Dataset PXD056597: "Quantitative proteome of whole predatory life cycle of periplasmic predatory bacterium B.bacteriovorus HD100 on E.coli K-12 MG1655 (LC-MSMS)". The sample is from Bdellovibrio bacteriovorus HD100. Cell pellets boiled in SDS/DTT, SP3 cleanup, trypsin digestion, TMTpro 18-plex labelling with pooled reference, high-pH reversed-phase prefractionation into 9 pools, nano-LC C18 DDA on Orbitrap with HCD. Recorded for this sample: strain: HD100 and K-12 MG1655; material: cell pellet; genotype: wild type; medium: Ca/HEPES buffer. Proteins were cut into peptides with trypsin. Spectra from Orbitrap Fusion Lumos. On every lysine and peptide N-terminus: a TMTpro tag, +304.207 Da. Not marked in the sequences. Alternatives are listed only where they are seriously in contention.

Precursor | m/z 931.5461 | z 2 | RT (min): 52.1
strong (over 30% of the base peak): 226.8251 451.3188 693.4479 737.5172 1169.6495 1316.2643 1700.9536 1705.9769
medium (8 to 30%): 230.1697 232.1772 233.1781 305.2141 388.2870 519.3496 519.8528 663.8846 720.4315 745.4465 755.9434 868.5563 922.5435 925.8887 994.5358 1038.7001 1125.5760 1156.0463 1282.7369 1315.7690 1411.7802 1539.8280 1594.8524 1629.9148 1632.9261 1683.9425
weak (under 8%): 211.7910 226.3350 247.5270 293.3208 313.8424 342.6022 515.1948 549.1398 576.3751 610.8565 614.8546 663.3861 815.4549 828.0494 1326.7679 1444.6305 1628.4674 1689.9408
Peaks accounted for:
  451.3188 y1 +K
  693.4479 y3 +LE
  994.5358 y6 +GED
  1125.5760 y7 +M
  737.5172 b1 +K
  868.5563 b2 +M
  1169.6495 b5 +GED
  1282.7369 b6 +L
  1411.7802 b7 +E
  922.5435 precursor-H2O++
  305.2141 intact tag
Putative peptide: KMGEDLEK, 0.95
Theoretical neutral mass: 1861.0801 Da; Error: -1.3 ppm; Share of listed intensity explained: 30%; Cleavages seen: 5 of 7; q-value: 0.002; Order taken from the database: G3-D5